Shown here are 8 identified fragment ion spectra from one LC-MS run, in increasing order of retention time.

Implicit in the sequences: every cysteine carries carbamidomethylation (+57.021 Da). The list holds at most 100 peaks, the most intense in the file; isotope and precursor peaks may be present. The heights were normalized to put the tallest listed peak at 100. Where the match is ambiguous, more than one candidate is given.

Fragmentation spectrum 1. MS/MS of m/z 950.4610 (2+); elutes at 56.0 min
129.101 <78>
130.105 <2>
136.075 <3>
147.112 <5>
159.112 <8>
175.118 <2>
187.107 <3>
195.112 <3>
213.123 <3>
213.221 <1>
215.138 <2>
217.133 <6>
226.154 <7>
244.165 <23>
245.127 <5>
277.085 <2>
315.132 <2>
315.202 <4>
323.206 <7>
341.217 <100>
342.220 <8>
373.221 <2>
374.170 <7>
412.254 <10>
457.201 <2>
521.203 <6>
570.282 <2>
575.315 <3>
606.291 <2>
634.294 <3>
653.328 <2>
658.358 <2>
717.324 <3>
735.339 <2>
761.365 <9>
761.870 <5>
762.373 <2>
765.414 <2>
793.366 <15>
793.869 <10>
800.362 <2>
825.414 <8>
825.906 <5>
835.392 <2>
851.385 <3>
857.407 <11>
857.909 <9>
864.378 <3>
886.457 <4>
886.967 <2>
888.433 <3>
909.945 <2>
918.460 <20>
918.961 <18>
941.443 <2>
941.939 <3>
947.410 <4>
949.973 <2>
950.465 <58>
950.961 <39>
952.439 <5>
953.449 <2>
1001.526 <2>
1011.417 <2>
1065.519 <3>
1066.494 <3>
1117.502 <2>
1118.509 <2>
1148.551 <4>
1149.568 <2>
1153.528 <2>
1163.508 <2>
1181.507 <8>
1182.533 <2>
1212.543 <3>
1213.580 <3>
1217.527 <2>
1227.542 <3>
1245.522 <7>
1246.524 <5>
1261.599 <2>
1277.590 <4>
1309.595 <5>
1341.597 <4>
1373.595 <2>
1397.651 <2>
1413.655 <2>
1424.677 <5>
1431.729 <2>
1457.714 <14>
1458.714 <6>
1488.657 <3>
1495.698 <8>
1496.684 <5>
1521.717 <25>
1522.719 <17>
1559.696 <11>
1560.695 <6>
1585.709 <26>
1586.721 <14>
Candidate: SVKPFEM[+15.9949]LTEM[+15.9949]YAPPK [99%]
Ions assigned: y1 (147.112) | y2 (244.165) | y3 (341.217) | y5 (575.315) | y7 (851.385) | y8 (952.439) | y9 (1065.519) | y10 (1212.543) | y11 (1341.597) | y13 (1585.709) | y13²⁺ (793.366) | y14²⁺ (857.407) | b2 (187.107) | b3 (315.202) | b4 (412.254) | b7 (835.392) | b12 (1488.657) | b13 (1559.696) | y1-H2O (129.101) | y2-H2O (226.154) | y3-H2O (323.206) | y9-CH4SO (1001.526) | y10-CH4SO (1148.551) | y13-CH4SO (1521.717) | y13-CH4SO²⁺ (761.365) | y14-CH4SO²⁺ (825.414) | b11-CH4SO (1261.599) | b13-CH4SO (1495.698) | a2 (159.112) | p-CH4SO²⁺ (918.460) | p-H2O²⁺ (941.443) | p-NH3²⁺ (941.939) | p²⁺ (950.465) | internal PP (195.112) | internal LT (215.138) | internal PF-CO (217.133) | internal PF (245.127) | internal EM[+15.9949] (277.085) | internal KPF (373.221) | internal PFE (374.170) | internal PFEM[+15.9949] (521.203) | imm(Y) (136.075) | y1-H2O 13C (130.105) | y3 13C (342.220) | y13-CH4SO²⁺ 13C (761.870) | y13-CH4SO²⁺ 13C2 (762.373) | y13²⁺ 13C (793.869) | y14²⁺ 13C (857.909) | p-CH4SO²⁺ 13C (918.961) | p²⁺ 13C (950.961) | y8 13C (953.449) | y13-CH4SO 13C (1522.719) | b13 13C (1560.695) | y13 13C (1586.721)

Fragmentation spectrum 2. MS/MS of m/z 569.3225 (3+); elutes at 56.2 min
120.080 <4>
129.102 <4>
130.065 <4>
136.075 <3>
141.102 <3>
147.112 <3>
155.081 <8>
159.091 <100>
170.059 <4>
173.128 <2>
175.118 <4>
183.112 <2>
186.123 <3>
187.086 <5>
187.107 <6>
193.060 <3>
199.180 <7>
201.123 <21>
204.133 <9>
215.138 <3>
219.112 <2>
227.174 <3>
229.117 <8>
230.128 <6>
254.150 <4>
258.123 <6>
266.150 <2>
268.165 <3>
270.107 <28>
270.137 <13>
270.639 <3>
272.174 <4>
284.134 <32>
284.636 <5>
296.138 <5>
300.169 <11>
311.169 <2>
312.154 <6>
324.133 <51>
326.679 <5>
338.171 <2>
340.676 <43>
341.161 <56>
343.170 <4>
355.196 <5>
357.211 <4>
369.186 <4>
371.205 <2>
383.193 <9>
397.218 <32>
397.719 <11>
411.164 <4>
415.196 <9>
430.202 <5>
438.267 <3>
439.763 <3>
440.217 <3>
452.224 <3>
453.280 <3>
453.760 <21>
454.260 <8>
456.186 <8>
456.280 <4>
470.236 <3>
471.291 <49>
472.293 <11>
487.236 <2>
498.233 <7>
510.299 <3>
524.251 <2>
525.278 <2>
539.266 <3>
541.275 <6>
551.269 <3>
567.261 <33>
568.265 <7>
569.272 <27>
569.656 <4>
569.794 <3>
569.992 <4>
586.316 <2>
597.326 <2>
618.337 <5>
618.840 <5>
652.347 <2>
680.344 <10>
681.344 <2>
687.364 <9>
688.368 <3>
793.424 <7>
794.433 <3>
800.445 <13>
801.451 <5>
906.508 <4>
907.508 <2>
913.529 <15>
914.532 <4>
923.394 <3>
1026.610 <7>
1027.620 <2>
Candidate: RADSHLLLITDPGIGK [99%]
Ions assigned: y1 (147.112) | y2 (204.133) | y5 (471.291) | y6 (586.316) | y7 (687.364) | y8 (800.445) | y9 (913.529) | y10 (1026.610) | b3 (343.170) | b4 (430.202) | b5 (567.261) | b5²⁺ (284.134) | b6 (680.344) | b6²⁺ (340.676) | b7 (793.424) | b7²⁺ (397.218) | b8 (906.508) | b8²⁺ (453.760) | b9²⁺ (510.299) | b11²⁺ (618.337) | y1-H2O (129.102) | y2-H2O (186.123) | y2-NH3 (187.107) | y4-NH3 (357.211) | a5 (539.266) | a6 (652.347) | internal PGI (268.165) | internal DPG (270.107) | internal DPGI (383.193) | b5²⁺ 13C (284.636) | b7²⁺ 13C (397.719) | b8²⁺ 13C (454.260) | y5 13C (472.293) | b5 13C (568.265) | b11²⁺ 13C (618.840) | b6 13C (681.344) | y7 13C (688.368) | b7 13C (794.433) | y8 13C (801.451) | b8 13C (907.508) | y9 13C (914.532) | y10 13C (1027.620)

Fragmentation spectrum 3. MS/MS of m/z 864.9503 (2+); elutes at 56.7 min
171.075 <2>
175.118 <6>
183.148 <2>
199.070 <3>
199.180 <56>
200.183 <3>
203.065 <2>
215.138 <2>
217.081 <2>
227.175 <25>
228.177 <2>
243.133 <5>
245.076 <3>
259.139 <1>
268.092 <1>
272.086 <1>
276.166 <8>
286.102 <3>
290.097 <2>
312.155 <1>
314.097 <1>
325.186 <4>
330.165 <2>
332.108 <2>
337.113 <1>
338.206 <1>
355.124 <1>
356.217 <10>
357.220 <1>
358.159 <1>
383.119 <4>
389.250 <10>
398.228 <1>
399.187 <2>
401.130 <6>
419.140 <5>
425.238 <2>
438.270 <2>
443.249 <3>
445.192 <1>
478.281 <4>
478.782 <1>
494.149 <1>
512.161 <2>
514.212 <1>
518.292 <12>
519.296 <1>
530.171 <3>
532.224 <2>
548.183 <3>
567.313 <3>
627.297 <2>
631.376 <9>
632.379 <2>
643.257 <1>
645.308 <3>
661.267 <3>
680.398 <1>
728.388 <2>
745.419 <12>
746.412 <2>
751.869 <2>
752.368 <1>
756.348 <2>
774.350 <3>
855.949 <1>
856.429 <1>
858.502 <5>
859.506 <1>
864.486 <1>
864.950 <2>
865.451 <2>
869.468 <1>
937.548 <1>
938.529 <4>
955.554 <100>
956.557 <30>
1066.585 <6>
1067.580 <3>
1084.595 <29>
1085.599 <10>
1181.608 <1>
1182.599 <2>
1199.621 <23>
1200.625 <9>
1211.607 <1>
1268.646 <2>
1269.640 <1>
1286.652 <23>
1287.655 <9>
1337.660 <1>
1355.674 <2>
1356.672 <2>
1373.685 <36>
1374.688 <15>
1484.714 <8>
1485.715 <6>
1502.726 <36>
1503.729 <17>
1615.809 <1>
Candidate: LIESSDEPLNLEITR [99%]
Ions assigned: y1 (175.118) | y2 (276.166) | y3 (389.250) | y4 (518.292) | y5 (631.376) | y6 (745.419) | y7 (858.502) | y8 (955.554) | y8²⁺ (478.281) | y9 (1084.595) | y10 (1199.621) | y11 (1286.652) | y12 (1373.685) | y13 (1502.726) | y13²⁺ (751.869) | y14 (1615.809) | b2 (227.175) | b3 (356.217) | b4 (443.249) | b6 (645.308) | b7 (774.350) | b11 (1211.607) | y2-NH3 (259.139) | y6-NH3 (728.388) | y8-H2O (937.548) | y8-NH3 (938.529) | y9-H2O (1066.585) | y10-H2O (1181.608) | y10-NH3 (1182.599) | y11-H2O (1268.646) | y12-H2O (1355.674) | y13-H2O (1484.714) | b3-H2O (338.206) | b4-H2O (425.238) | b6-H2O (627.297) | a2 (199.180) | p-H2O²⁺ (855.949) | p²⁺ (864.950) | internal ES-H2O (199.070) | internal SD (203.065) | internal IT (215.138) | internal ES (217.081) | internal IE (243.133) | internal DE (245.076) | internal SSD-H2O (272.086) | internal SSD (290.097) | internal IES-H2O (312.155) | internal SDE-H2O (314.097) | internal PLN (325.186) | internal IES (330.165) | internal SDE (332.108) | internal ESSD (419.140) | internal PLNL (438.270) | internal PLNLE (567.313) | internal PLNLEI (680.398) | a2 13C (200.183) | b2 13C (228.177) | b3 13C (357.220) | y8²⁺ 13C (478.782) | y4 13C (519.296) | y5 13C (632.379) | y13²⁺ 13C (752.368) | y7 13C (859.506) | p²⁺ 13C (865.451) | y8 13C (956.557) | y9-H2O 13C (1067.580) | y9 13C (1085.599) | y10 13C (1200.625) | y11-H2O 13C (1269.640) | y11 13C (1287.655) | y12-H2O 13C (1356.672) | y12 13C (1374.688) | y13-H2O 13C (1485.715) | y13 13C (1503.729)

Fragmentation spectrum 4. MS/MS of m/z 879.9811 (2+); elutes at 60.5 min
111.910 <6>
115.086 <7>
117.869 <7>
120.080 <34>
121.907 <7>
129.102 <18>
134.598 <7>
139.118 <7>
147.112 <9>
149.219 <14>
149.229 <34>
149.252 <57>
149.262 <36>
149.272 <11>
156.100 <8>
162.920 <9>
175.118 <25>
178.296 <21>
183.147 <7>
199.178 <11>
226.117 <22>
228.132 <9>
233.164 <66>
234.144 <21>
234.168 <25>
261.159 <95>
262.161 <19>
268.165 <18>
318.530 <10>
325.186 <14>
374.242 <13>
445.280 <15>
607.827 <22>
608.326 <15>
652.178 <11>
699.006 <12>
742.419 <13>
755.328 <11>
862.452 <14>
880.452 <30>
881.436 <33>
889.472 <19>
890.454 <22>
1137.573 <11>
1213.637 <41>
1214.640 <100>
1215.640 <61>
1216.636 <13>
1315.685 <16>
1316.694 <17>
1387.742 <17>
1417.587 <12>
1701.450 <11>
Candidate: IFIATPQVAENDIISK [90%]
Ions assigned: y1 (147.112) | y2 (234.144) | y11 (1213.637) | b2 (261.159) | b3 (374.242) | b4 (445.280) | y1-H2O (129.102) | a2 (233.164) | internal PQV (325.186) | imm(F) (120.080) | a2 13C (234.168) | b2 13C (262.161)

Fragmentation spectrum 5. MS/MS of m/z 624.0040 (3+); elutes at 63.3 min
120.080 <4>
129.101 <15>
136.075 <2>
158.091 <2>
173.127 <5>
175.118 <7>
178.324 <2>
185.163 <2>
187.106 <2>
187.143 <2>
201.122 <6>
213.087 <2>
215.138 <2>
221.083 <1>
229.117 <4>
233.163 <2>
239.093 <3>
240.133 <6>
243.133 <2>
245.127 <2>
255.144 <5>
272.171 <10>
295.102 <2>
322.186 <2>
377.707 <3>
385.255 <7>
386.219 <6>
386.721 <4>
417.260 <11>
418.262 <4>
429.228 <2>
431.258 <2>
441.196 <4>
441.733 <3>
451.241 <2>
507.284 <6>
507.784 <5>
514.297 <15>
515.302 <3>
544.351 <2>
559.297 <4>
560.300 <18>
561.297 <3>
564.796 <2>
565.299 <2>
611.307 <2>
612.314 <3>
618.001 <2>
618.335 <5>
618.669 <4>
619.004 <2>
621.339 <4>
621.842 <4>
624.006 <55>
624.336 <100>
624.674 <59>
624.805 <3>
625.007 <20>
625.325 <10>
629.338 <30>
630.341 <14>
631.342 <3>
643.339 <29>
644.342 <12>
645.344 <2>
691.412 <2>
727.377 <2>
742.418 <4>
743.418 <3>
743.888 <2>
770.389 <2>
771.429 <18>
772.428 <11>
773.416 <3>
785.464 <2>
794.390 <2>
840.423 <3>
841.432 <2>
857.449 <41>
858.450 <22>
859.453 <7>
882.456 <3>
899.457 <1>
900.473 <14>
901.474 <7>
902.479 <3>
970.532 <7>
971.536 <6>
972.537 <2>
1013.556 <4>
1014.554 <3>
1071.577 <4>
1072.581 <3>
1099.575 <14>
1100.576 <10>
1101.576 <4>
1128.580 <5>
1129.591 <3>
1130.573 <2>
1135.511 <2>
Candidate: RFLPDIDLEKEEIPR [99%]
Ions assigned: y1 (175.118) | y2 (272.171) | y3 (385.255) | y4 (514.297) | y5 (643.339) | y6 (771.429) | y6²⁺ (386.219) | y7 (900.473) | y8 (1013.556) | y8²⁺ (507.284) | y9 (1128.580) | y9²⁺ (564.796) | y10²⁺ (621.339) | y12²⁺ (727.377) | b3 (417.260) | b5 (629.338) | b6 (742.418) | b7 (857.449) | b7²⁺ (429.228) | b8 (970.532) | b9 (1099.575) | y1-NH3 (158.091) | y2-NH3 (255.144) | y6-NH3²⁺ (377.707) | y7-H2O (882.456) | y7-H2O²⁺ (441.733) | b5-NH3 (612.314) | b7-NH3 (840.423) | a9 (1071.577) | p-H2O³⁺ (618.001) | p-NH3³⁺ (618.335) | p³⁺ (624.006) | internal DI-CO (201.122) | internal PD (213.087) | internal LE-CO (215.138) | internal DI (229.117) | internal LE (243.133) | internal PDID (441.196) | imm(F) (120.080) | y6²⁺ 13C (386.721) | b3 13C (418.262) | y8²⁺ 13C (507.784) | y4 13C (515.302) | y9²⁺ 13C (565.299) | p-NH3³⁺ 13C (618.669) | p-NH3³⁺ 13C2 (619.004) | y10²⁺ 13C (621.842) | p³⁺ 13C (624.336) | p³⁺ 13C2 (624.674) | p³⁺ 13C3 (625.007) | b5 13C (630.341) | b5 13C2 (631.342) | y5 13C (644.342) | y5 13C2 (645.344) | b6 13C (743.418) | y6 13C (772.428) | b7-NH3 13C (841.432) | b7 13C (858.450) | b7 13C2 (859.453) | y7 13C (901.474) | y7 13C2 (902.479) | b8 13C (971.536) | b8 13C2 (972.537) | y8 13C (1014.554) | a9 13C (1072.581) | b9 13C (1100.576) | b9 13C2 (1101.576) | y9 13C (1129.591)

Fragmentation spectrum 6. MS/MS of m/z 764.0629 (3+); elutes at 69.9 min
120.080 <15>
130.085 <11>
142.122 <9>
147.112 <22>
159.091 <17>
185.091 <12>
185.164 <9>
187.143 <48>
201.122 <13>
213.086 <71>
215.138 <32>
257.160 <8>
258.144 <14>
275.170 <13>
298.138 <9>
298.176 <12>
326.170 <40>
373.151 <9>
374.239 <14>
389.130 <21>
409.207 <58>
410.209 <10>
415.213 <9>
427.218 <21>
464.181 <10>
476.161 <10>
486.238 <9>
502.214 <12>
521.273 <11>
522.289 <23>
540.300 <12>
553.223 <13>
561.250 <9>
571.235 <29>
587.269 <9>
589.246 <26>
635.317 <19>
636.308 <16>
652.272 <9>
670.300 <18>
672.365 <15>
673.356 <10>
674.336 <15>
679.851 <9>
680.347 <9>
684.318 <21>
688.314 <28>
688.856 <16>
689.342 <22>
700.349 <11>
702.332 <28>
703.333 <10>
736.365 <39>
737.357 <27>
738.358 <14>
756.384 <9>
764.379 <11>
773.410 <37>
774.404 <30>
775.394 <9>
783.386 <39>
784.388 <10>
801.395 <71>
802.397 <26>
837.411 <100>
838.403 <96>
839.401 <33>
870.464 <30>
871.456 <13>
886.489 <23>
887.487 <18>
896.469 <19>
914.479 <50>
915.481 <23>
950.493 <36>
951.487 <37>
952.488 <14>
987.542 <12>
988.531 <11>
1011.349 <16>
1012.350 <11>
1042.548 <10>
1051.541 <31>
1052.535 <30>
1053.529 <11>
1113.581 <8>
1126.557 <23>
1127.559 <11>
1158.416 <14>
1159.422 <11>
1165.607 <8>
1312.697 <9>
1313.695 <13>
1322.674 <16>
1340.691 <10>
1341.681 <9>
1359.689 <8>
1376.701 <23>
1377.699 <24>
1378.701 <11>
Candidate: ITGDDSIVLPDLTITTNM[+15.9949]VQK [99%]
Ions assigned: y1 (147.112) | y2 (275.170) | y3 (374.239) | y4 (521.273) | y5 (635.317) | y6 (736.365) | y7 (837.411) | y8 (950.493) | y9 (1051.541) | y12 (1376.701) | y12²⁺ (688.856) | b2 (215.138) | b5 (502.214) | b6 (589.246) | b7 (702.332) | b8 (801.395) | b9 (914.479) | b11 (1126.557) | b13 (1340.691) | y1-NH3 (130.085) | y2-H2O (257.160) | y2-NH3 (258.144) | y6-CH4SO (672.365) | y7-CH4SO (773.410) | y9-CH4SO (987.542) | y12-NH3 (1359.689) | y12-H2O²⁺ (679.851) | y12-NH3²⁺ (680.347) | b6-H2O (571.235) | b7-H2O (684.318) | b8-H2O (783.386) | b9-H2O (896.469) | b13-H2O (1322.674) | a2 (187.143) | a6 (561.250) | a7 (674.336) | a9 (886.489) | a13 (1312.697) | internal PD-CO (185.091) | internal SI (201.122) | internal PD (213.086) | internal LPD (326.170) | internal TGDD (389.130) | internal PDLT (427.218) | internal TTNM[+15.9949] (464.181) | internal PDLTI (540.300) | b7 13C (703.333) | b8-H2O 13C (784.388) | b8 13C (802.397) | a9 13C (887.487) | b9 13C (915.481) | y9 13C (1052.535) | b11 13C (1127.559) | a13 13C (1313.695) | y12 13C (1377.699) | y12 13C2 (1378.701)

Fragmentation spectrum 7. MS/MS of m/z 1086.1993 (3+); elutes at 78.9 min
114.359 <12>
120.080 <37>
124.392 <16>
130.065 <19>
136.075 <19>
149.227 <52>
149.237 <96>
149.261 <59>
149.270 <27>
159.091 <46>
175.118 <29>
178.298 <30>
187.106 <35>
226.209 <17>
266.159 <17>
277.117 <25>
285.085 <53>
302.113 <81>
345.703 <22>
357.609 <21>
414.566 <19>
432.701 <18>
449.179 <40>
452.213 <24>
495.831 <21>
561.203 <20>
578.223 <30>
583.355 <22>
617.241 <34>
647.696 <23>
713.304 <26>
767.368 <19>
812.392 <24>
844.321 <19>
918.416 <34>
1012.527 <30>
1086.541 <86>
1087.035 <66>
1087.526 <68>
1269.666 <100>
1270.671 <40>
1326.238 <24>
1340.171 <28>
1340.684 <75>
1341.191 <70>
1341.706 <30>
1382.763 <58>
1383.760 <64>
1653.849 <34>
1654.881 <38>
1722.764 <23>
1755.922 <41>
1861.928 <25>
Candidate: WDFEPTAAAGDEVITGDVIGTVQETASIVHK [90%]
Ions assigned: y5 (583.355) | y9 (1012.527) | y12 (1269.666) | y13 (1382.763) | y16 (1653.849) | y27²⁺ (1340.171) | b2 (302.113) | b3 (449.179) | b4 (578.223) | b8 (918.416) | y2-H2O (266.159) | imm(F) (120.080) | imm(W) (159.091) | y12 13C (1270.671) | y27²⁺ 13C (1340.684) | y27²⁺ 13C2 (1341.191) | y13 13C (1383.760)

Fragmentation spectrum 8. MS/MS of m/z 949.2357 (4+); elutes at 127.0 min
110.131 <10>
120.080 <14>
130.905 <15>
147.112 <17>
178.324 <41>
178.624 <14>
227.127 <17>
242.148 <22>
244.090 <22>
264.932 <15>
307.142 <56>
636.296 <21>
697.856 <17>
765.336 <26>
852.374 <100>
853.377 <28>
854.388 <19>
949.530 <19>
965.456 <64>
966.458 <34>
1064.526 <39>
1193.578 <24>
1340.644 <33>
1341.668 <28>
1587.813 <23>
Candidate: VNDINLEIGDLTLISLDQLQFVFEVISEDTICK [90%]
Ions assigned: y1 (147.112) | y2 (307.142) | y5 (636.296) | y6 (765.336) | y7 (852.374) | y8 (965.456) | y9 (1064.526) | y10 (1193.578) | y11 (1340.644) | internal QL (242.148) | internal DQ (244.090) | imm(F) (120.080) | y7 13C (853.377) | y7 13C2 (854.388) | y8 13C (966.458)

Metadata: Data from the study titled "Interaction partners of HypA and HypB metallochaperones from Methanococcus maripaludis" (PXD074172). Taxon: Methanococcus maripaludis. Sample conditions: material: Strep-Tactin affinity-purified protein complexes. Proteins were cut into peptides with trypsin. These spectra were measured on Orbitrap Fusion Lumos.